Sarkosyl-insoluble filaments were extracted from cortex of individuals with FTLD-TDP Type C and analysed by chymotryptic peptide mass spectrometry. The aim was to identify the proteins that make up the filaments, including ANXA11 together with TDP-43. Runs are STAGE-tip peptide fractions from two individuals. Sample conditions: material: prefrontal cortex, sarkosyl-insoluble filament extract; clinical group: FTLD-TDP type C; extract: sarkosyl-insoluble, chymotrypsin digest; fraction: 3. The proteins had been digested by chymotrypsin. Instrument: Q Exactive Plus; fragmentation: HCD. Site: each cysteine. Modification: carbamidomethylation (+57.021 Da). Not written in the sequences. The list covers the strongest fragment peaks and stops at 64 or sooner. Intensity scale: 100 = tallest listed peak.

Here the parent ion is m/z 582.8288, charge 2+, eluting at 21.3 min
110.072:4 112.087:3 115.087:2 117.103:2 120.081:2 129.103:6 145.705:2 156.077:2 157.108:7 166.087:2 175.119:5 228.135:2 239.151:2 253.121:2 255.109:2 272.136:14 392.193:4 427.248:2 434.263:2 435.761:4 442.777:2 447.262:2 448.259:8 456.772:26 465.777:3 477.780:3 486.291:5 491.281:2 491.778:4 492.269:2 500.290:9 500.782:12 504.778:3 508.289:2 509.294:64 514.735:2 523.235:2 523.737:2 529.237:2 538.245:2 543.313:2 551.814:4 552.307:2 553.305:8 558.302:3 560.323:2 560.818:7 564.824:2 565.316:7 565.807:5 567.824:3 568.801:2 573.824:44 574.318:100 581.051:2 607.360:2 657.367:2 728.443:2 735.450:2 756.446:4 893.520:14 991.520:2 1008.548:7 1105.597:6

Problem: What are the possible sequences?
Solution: RN(deam)GTKVVRSF (confident, 99%)

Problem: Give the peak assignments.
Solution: y1+ (166.087); y2+ (253.121); y4+ (508.289); y5+ (607.360); y6+ (735.450); y8+ (893.520); y8++ (447.262); y9+ (1008.548); y9++ (504.778); b2+ (272.136); b5+ (558.302); b6+ (657.367); b7+ (756.446); b8++ (456.772); b9++ (500.290); y3-NH3+ (392.193); y9-NH3+ (991.520); b2-NH3+ (255.109); b8-NH3++ (448.259); b9-H2O++ (491.281); b9-NH3++ (491.778); a7+ (728.443); p-H2O++ (573.824); p-NH3++ (574.318); immonium R-NH3 (112.087); immonium F (120.081)

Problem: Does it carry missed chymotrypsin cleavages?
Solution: Count: 0.

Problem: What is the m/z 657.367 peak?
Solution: What appears at m/z 657.367 is b6+, namely the first 6 residues (RNGTKV), charge 1+.